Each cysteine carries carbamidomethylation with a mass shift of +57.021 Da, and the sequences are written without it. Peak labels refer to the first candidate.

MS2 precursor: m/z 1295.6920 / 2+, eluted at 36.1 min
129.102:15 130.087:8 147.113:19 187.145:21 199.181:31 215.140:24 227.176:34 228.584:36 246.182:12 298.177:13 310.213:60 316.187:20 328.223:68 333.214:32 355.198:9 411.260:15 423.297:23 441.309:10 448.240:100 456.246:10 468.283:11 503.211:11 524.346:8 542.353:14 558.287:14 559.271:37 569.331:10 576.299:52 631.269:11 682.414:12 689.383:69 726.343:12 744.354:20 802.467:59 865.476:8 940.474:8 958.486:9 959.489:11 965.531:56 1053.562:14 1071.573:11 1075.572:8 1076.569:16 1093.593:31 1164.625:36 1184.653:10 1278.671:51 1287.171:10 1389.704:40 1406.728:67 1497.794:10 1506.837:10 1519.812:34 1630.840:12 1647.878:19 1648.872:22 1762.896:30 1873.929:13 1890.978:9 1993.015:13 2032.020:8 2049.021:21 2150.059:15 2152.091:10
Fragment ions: y1 +K = 147.11; y2 +V = 246.18; y3 +S = 333.21; b2 +II = 227.18; b3 +T = 328.22; b4 +I = 441.31; b5 +T = 542.35; b10 = 1071.57; b11 +I = 1184.65; b14 +QNA = 1497.79; y1-18 = 129.10; y1-17 = 130.09; y3-17 = 316.19; y5-17 = 558.29; y9-17 = 1075.57; b3-18 = 310.21; b4-18 = 423.30; b5-18 = 524.35; b7-18 = 682.41; b10-18 = 1053.56; a2 = 199.18; y9-17 iso1 = 1076.57
Sequence: IITITGTQDQIQNAQYLLQNSVK as its M+1 isotope
Chance of being right: 90%
Modifications: none
Chemical formula: C113H189N31O38
Matched intensity: 30%
Bond coverage: 10 of 22
Neutral mass: 2589.369 Da (M+1 peak)
Order not fixed by the main ion series: G6-Q10, Q12-A14, Q15-N20

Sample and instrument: Species: Homo sapiens. The study characterises the protein content of stress granules in a neural human cell model carrying wild-type FUS or the ALS-linked FUS P525L mutant. Stress granules induced by arsenite were immunoprecipitated through GFP-tagged G3BP1, with beads-only controls, in triplicate. Sample details: material: stress granule immunoprecipitate; genotype: FUS wild type; treatment: anti-GFP pull-down (GFP-G3BP1); stress: sodium arsenite 0.5 mM. Proteins were subjected to digestion with trypsin. Instrument and fragmentation method: Orbitrap Exploris 480, HCD.